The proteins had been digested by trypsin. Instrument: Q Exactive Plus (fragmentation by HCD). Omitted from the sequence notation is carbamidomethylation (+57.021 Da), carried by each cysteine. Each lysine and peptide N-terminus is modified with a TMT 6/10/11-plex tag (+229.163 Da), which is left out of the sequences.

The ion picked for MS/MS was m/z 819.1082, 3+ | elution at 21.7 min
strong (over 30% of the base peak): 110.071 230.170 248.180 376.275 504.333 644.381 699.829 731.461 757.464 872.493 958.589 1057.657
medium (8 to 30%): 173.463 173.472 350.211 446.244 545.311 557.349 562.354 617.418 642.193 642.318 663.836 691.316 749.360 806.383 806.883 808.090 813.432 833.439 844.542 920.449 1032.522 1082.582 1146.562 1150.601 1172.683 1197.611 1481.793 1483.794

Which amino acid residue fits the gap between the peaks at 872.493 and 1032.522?
Between the peaks lies a gap of 160.029, matching cysteine (C) with carbamidomethylation, for which the residue mass is 160.031.

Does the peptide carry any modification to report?
Yes, namely deamidation on N6.

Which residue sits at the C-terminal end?
K = lysine.

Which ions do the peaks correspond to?
110.071 = immonium H; 230.170 = whole tag; 376.275 = y1; 446.244 = b2; 504.333 = y2; 545.311 = b3; 617.418 = y3; 642.318 = b9^2; 644.381 = b4; 691.316 = b10-NH3^2; 699.829 = b10^2; 731.461 = y4; 749.360 = b11^2; 757.464 = b5; 806.383 = b12^2; 806.883 = b12^2+i; 813.432 = precursor-NH3^3; 844.542 = y5; 872.493 = b6; 958.589 = y6; 1032.522 = b7; 1057.657 = y7; 1146.562 = b8; 1172.683 = y8

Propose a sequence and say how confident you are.
TDVVIN(+0.98)CNHDVNLNLQK
Probability: 0.99

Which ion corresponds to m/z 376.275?
It is y1 at m/z 376.275: the last residue (K), charge 1+.

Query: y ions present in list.
y1, y2, y3, y4, y5, y6, y7 and y8.